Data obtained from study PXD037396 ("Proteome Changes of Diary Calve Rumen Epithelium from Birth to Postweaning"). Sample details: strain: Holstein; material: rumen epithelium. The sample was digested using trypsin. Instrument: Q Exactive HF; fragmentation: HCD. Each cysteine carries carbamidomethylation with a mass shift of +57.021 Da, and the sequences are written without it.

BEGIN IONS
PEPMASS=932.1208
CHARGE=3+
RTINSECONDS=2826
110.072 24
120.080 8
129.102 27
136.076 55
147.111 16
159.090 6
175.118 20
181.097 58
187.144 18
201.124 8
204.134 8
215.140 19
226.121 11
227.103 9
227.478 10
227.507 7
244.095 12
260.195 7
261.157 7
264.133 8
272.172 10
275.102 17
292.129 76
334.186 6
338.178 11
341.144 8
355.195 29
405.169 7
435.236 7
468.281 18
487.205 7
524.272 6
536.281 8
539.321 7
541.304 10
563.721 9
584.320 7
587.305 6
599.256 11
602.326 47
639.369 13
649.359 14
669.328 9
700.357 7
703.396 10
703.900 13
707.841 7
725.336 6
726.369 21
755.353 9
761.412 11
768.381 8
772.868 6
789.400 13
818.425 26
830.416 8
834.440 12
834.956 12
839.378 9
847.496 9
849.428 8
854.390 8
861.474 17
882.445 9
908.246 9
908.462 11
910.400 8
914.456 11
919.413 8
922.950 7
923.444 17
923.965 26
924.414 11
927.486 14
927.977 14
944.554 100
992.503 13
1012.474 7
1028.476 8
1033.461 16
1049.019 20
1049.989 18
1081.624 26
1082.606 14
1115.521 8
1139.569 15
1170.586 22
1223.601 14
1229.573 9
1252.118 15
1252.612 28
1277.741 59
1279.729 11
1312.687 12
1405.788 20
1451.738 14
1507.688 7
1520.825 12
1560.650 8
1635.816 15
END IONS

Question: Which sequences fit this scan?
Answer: YQYGSVNEADFDGAPVHPVVLTYPR [very strong, 99%]

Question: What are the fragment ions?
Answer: 110.07 immonium H, 120.08 immonium F, 136.08 immonium Y, 175.12 y1, 244.10 int(DGA), 264.13 a2, 272.17 y2, 275.10 b2-NH3, 292.13 b2, 334.19 int(PVH), 341.14 int(DGAP), 435.24 y3, 536.28 y4, 541.30 y9++, 599.26 b5, 639.37 y11++, 649.36 y5, 703.40 y13++, 703.90 y13++ iso1, 834.44 y15++, 847.50 y7, 927.49 y17++, 944.55 y8, 1049.02 y19++, 1081.62 y9, 1170.59 y22++, 1252.12 y23++, 1252.61 y23++ iso1, 1277.74 y11, 1405.79 y13, 1520.83 y14

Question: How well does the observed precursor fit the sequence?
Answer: The theoretical m/z is 932.1206, which gives an error of +0.3 ppm.

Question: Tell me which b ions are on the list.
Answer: b2 and b5.

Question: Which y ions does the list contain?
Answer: y1, y2, y3, y4, y5, y7, y8, y9, y11, y13, y14, y15, y17, y19, y22 and y23.

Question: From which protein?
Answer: Plakophilin-2 (PKP2, A4IF71), residues 218 to 242.